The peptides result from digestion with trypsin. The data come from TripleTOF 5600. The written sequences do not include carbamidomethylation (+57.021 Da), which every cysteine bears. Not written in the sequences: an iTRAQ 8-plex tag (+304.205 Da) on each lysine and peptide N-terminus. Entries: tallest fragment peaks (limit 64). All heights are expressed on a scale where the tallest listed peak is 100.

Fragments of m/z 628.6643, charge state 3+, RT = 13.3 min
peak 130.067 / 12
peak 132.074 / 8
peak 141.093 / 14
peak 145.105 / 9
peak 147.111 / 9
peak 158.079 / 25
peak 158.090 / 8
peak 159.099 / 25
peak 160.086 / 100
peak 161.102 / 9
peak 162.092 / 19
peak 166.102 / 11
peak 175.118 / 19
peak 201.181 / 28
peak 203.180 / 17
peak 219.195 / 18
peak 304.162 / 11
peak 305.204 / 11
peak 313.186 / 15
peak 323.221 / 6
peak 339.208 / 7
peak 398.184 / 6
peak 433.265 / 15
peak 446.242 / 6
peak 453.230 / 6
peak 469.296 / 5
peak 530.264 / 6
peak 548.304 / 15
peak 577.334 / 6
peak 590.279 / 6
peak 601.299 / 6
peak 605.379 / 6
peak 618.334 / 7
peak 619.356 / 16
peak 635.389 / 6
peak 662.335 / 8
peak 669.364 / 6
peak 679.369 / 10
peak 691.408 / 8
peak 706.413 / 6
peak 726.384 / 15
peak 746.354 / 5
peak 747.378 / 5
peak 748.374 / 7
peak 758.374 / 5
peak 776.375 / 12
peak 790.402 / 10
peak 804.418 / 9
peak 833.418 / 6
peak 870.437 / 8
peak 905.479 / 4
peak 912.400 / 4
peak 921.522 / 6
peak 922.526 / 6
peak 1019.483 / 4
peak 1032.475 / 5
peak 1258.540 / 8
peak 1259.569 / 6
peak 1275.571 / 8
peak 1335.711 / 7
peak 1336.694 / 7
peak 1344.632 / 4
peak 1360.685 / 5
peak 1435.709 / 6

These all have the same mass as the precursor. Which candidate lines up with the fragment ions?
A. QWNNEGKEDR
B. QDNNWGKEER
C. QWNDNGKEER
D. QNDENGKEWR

(B)
The counts of b and y ions that match are 3 for A, 10 for B, 7 for C and 4 for D.

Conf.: almost certain
Peak identities: y1-NH3 158.090, y1 175.118, y2 304.162, b1 433.265, b2 548.304, b3 662.335, b7(2+) 726.384, b4-H2O 758.374, b4 776.375, y5 922.526, b6 1019.483, y8 1336.694